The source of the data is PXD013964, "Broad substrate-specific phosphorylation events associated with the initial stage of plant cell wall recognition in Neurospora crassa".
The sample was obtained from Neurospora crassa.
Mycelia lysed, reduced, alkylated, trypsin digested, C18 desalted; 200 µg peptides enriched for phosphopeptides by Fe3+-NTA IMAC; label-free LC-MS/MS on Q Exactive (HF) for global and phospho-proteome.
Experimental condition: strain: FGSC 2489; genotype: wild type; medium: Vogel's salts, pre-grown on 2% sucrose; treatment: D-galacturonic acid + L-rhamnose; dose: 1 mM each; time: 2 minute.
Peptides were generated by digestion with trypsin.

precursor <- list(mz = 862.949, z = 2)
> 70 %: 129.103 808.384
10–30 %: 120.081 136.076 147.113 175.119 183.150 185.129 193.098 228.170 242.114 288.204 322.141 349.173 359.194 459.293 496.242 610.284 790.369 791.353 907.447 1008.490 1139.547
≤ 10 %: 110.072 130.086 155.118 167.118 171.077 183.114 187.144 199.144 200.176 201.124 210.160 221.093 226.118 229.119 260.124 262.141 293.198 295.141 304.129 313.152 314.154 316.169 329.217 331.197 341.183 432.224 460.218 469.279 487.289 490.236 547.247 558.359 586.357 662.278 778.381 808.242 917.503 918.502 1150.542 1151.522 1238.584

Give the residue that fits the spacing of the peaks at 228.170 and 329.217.
Taking the difference yields 101.047, in agreement with threonine (T), residue mass 101.048.

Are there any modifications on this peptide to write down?
No.

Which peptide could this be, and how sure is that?
KVTSAVMTVPTNFSDK (prob. 99%)

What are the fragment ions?
120.08 F immonium | 129.10 y1-H2O | 130.09 y1-NH3 | 147.11 y1 | 183.11 int VT-H2O | 200.18 a2 | 201.12 int VT | 210.16 b2-H2O | 228.17 b2 | 242.11 int TSA-H2O | 260.12 int TSA | 262.14 y2 | 295.14 int PTN-H2O | 313.15 int PTN | 329.22 b3 | 349.17 y3 | 359.19 int VTSA | 459.29 a5 | 460.22 int PTNF | 469.28 b5-H2O | 487.29 b5 | 496.24 y4 | 558.36 a6 | 586.36 b6 | 610.28 y5 | 662.28 int PTNFSD | 790.37 y7-H2O | 791.35 y7-NH3 | 808.38 y7 | 907.45 y8 | 917.50 b9 | 1008.49 y9 | 1139.55 y10 | 1238.58 y11

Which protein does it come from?
Chaperone dnaK (NCU00692, Q7SHW2), residues 147 to 162.